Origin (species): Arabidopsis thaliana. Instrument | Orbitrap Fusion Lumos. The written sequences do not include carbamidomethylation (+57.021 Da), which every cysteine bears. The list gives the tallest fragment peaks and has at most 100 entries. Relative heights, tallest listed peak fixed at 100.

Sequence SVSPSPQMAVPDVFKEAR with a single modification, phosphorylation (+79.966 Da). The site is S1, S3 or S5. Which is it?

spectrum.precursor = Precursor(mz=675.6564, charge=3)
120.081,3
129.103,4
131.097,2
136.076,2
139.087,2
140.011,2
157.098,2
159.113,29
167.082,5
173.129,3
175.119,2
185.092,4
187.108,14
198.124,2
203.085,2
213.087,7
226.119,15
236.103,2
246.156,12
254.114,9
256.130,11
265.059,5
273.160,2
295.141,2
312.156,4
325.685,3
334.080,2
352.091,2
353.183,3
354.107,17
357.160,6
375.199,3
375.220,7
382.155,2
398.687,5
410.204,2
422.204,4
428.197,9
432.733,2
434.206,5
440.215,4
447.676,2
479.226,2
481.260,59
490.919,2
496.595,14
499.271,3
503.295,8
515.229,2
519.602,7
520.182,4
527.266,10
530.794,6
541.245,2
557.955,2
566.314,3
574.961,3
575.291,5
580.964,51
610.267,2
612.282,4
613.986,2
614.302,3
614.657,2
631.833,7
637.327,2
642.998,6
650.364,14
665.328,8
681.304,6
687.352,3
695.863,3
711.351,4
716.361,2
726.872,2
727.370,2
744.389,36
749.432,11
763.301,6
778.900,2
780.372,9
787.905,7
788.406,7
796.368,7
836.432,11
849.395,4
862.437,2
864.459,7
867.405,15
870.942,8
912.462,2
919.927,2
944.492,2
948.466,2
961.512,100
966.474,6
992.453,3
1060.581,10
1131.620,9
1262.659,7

On the basis of b2 at 187.108 and y16(2+) at 919.927, the site that fits is S3, not S1. Localization to S3 is in line with b3 at 354.107, y14(2+) at 787.905 and y15(2+) at 836.432; localization to S5 is not. Modified at S3: SVS(ph)PSPQMAVPDVFKEAR.

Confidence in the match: 98%
Peak annotations: y1 (175.119) | y2 (246.156) | y3 (375.199) | y4 (503.295) | y5 (650.364) | y5(2+) (325.685) | y6 (749.432) | y6(2+) (375.220) | y7 (864.459) | y7(2+) (432.733) | y8 (961.512) | y8(2+) (481.260) | y9 (1060.581) | y9(2+) (530.794) | y10 (1131.620) | y10(2+) (566.314) | y11 (1262.659) | y11(2+) (631.833) | y12(2+) (695.863) | y13(2+) (744.389) | y14(2+) (787.905) | y15(2+) (836.432) | y15(3+) (557.955) | y16(2+) (919.927) | b2 (187.108) | b3 (354.107) | b7 (763.301) | y8-NH3 (944.492) | y12-NH3(2+) (687.352) | y14-H2O(2+) (778.900) | y16-H3PO4(2+) (870.942) | b3-H3PO4 (256.130) | b4-H3PO4 (353.183) | b5-H3PO4 (440.215) | b5-H2O (520.182) | b7-H3PO4 (665.328) | b8-H3PO4 (796.368) | b9-H3PO4 (867.405) | b10-H3PO4 (966.474) | a2 (159.113) | precursor-H3PO4(3+) (642.998) | int(PS-CO) (157.098) | int(PS-H2O) (167.082) | int(PS) (185.092) | int(PQ-CO) (198.124) | int(MA) (203.085) | int(PD) (213.087) | int(PQ) (226.119) | int(S(ph)P) (265.059) | int(VPD) (312.156) | int(S(ph)PS-H2O) (334.080) | int(S(ph)PS) (352.091) | int(PQM) (357.160) | int(PSPQ) (410.204) | int(PQMA) (428.197) | int(PQMAV) (527.266) | int(PSPQM) (541.245) | int(PSPQMA) (612.282) | int(PDVFKE) (716.361) | F immonium (120.081) | y14(2+) M+1 (788.406)